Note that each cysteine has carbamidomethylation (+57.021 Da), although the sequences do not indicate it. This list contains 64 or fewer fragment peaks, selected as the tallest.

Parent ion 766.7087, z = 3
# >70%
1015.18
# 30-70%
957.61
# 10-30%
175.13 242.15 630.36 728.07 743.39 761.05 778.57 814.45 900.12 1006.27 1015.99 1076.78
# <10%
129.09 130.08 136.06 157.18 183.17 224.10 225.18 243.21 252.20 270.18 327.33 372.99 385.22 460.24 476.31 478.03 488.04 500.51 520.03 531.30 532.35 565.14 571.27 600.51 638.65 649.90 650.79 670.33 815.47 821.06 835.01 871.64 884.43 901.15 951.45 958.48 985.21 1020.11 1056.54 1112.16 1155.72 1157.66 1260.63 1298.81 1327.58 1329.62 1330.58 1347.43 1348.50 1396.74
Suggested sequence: [+42.0106]-NIDDGTADRPYSHALVAGIDR
Chance of being right: 85%
Alternative assignments: something else (15%)
Modifications: acetylation on the N-terminus | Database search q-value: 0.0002 | Residues the ladder does not order: N1-I2, A7-D8, P10-Y11, G18-D20
Labelled peaks:
- a1, 129.09
- imm. Y, 136.06
- y1, 175.13
- a2, 242.15
- b2-H2O, 252.20
- b2, 270.18
- y4, 460.24
- y9^2, 476.31
- y10^2, 520.03
- y5, 531.30
- y5 isotope, 532.35
- y6, 630.36
- y18^3, 638.65
- y12^2, 649.90
- y13^2, 728.07
- y7, 743.39
- prec-H2O^3, 761.05
- b14^2, 778.57
- y8, 814.45
- y8 isotope, 815.47
- y15^2, 821.06
- b15^2, 835.01
- y16^2, 871.64
- b16^2, 884.43
- y17^2, 900.12
- y18^2, 957.61
- y19-H2O^2, 1006.27
- y19^2, 1015.18
- b11, 1260.63

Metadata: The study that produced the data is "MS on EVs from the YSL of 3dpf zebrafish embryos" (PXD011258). Material from Danio rerio was analysed. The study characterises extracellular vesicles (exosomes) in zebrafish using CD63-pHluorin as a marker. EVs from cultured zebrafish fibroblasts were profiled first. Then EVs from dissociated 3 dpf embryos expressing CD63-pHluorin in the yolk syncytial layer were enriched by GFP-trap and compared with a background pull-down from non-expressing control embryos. Sample details: material: extracellular vesicles. The enzyme used for digestion was trypsin. The spectra come from LTQ Orbitrap, and fragmentation was by HCD. Fragment tolerance: 0.5 m/z.